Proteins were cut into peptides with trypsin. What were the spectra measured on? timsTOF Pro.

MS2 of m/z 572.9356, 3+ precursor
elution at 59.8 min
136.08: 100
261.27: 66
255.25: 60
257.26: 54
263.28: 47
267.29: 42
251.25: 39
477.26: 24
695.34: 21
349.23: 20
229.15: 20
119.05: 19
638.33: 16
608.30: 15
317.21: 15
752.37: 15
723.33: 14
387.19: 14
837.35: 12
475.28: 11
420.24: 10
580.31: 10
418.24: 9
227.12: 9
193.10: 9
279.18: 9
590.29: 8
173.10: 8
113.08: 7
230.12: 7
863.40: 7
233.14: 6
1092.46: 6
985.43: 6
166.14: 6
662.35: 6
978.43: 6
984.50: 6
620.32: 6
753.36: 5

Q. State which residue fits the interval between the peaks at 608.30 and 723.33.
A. The two peaks differ by 115.03; this matches aspartate (D), residue mass 115.03.

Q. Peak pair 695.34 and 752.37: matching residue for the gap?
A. With a residue mass of 57.02, glycine (G) matches the gap of 57.03.

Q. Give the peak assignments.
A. y4+ (418.24); y6+ +YG (638.33); y7+ +G (695.34); y8+ +G (752.37); b1+ +[+304.2071]-D (420.24); b2+ +G (477.26); b3+ +M (608.30); b4+ +D (723.33); y6-H2O+ (620.32); y9-NH3+ (863.40); y11-NH3+ (1092.46); b3-H2O+ (590.29); a3+ (580.31); imm(Y) (136.08)

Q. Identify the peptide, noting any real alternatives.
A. [+304.2071]-DGMDNQGGYGSVGR
How sure: high, 99%
Alternative assignments: n/a